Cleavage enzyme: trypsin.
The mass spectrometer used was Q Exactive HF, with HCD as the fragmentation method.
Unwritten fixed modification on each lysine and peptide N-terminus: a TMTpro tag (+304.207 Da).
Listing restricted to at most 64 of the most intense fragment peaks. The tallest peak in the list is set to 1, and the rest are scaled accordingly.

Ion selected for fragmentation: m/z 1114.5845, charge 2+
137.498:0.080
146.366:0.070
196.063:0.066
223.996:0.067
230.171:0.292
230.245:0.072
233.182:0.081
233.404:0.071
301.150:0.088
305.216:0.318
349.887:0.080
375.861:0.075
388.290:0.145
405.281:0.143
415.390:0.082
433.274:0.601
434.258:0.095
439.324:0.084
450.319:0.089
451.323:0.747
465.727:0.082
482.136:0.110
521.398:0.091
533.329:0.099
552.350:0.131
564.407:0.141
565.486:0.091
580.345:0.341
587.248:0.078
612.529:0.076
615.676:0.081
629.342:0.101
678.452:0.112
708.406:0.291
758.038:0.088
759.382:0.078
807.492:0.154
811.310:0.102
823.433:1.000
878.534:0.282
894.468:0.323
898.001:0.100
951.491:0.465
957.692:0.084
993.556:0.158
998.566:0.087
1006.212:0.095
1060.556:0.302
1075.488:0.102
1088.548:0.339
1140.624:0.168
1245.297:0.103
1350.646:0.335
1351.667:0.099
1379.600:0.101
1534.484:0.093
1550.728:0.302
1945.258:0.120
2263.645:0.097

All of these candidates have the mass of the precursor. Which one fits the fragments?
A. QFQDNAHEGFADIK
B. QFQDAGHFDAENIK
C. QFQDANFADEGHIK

B; QFQDAGHFDAENIK. Matched b and y ions by option: 6 for A, 16 for B and 7 for C.

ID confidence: strong, 90%
Peak identities: 305.216 is whole tag | 405.281 is a1 | 433.274 is b1 | 451.323 is y1 | 552.350 is a2 | 564.407 is y2 | 580.345 is b2 | 678.452 is y3 | 708.406 is b3 | 807.492 is y4 | 823.433 is b4 | 878.534 is y5 | 894.468 is b5 | 951.491 is b6 | 993.556 is y6 | 1060.556 is a7 | 1088.548 is b7 | 1140.624 is y7 | 1350.646 is b9 | 1550.728 is b11